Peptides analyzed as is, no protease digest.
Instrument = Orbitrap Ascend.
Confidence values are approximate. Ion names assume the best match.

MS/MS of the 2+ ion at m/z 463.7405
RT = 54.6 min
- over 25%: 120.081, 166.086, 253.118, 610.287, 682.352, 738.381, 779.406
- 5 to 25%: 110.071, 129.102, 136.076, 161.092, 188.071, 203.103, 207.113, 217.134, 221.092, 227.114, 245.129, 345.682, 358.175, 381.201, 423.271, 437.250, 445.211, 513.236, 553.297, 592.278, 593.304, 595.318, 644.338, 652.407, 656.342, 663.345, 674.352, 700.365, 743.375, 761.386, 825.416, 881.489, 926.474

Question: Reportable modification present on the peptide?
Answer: No modification to report.

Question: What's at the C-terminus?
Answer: Residue: alanine (A).

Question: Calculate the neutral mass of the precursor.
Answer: Result 925.466 Da; calc: (m/z − 1.00728) × 2.

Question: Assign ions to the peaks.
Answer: 227.114 (y2), 437.250 (y4), 595.318 (y6), 682.352 (y7), 779.406 (y8), 245.129 (b2), 700.365 (b7), 381.201 (y8-18^2), 217.134 (a2), 926.474 (parent), 553.297 (int(PSGTPL)), 110.071 (imm. H), 120.081 (imm. F)

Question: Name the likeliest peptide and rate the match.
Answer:
1. FPSGTPLHA, probability 99%

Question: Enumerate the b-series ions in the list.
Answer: b2 and b7.